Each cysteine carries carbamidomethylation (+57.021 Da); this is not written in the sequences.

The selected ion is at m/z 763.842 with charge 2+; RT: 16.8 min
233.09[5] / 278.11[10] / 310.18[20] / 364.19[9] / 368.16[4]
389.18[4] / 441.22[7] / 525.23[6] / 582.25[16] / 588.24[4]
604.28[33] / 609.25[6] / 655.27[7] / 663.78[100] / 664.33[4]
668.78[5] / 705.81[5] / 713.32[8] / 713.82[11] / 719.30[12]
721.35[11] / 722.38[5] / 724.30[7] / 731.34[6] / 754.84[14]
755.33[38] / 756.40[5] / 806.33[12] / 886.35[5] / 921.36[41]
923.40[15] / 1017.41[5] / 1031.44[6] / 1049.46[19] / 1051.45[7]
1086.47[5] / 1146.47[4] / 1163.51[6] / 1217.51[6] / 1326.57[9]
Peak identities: 663.78 -> y10²⁺ | 921.36 -> y7 | 755.33 -> prec-NH3²⁺ | 604.28 -> y4 | 310.18 -> y2 | 1049.46 -> y8 | 582.25 -> y9²⁺ | 923.40 -> b8 | 754.84 -> prec-H2O²⁺ | 806.33 -> y6 | 719.30 -> y5 | 713.82 -> y11²⁺+i | 721.35 -> b6 | 278.11 -> int YN | 1326.57 -> y10 | 364.19 -> b3 | 713.32 -> y11²⁺ | 655.27 -> y10-NH3²⁺ | 441.22 -> y3 | 1163.51 -> y9 | 1031.44 -> y8-H2O | 1217.51 -> b10 | 525.23 -> y8²⁺ | 609.25 -> b10²⁺ | 1086.47 -> b9 | 1146.47 -> y9-NH3
Assignment: TVYNKDSDYMYK, probability 0.99
Modifications: none
Elemental formula: C68H99N15O23S
Matched intensity: 86%
Bond coverage: 10 of 11
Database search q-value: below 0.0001

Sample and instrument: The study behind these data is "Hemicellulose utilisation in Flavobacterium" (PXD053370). The sample comes from Flavobacterium sp. F52. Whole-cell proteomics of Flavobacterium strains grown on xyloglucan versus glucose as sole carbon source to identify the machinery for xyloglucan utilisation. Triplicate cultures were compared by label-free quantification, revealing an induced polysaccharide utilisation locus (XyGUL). Sample conditions: strain: DSM2064 (UW101); material: whole cells; medium: minimal A medium with glucose. Proteins were digested with trypsin. Spectra from Orbitrap Fusion.